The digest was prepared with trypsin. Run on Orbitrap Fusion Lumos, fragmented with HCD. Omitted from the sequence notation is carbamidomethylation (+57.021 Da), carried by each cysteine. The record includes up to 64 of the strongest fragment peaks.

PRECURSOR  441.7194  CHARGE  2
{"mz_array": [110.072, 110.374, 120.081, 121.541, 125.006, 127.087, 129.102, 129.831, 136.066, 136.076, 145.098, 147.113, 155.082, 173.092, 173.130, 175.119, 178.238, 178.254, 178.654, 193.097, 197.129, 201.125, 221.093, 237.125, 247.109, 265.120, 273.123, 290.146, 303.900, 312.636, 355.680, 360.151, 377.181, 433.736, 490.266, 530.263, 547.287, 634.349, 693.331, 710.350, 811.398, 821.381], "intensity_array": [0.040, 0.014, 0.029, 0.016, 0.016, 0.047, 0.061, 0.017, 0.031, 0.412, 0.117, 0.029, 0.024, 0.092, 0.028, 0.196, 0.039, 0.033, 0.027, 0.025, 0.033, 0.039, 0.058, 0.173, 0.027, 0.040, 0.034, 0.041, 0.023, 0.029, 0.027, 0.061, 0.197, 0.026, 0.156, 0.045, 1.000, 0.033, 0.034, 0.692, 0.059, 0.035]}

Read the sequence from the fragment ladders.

The neutral mass is 881.424 Da for the 2+ precursor at m/z 441.7194.

y series (read from the C-terminus; start 19.018, water plus a proton):
y1 175.119: +156.101 = R
y2 290.146: +115.027 = D
y3 377.181: +87.035 = S
y4 490.266: +113.085 = L/I
y5 547.287: +57.021 = G
y6 710.350: +163.063 = Y
y7 811.398: +101.048 = T
Subtracting the last y ion from MH+: 71.03 = A

Record: peptide ATYGLSDR, matched; mass 881.424 Da, calculated. Caveat: nothing in these steps tells L from I.

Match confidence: very high
Peak labels:
ion	m/z
y5	547.287
y6	710.350
Imm-Y	136.076
y3	377.181
y1	175.119
y4-NH3 2+	237.125
y4	490.266
a2	145.098
b2	173.092
y3-NH3	360.151
y7	811.398
internal YG	221.093
y5-NH3	530.263
y2	290.146
internal TY	265.120
internal LS	201.125
y2-NH3	273.123
y6-NH3	693.331
internal LS-CO	173.130
internal TY-H2O	247.109
y6 2+	355.680
internal YG-CO	193.097
b2-H2O	155.082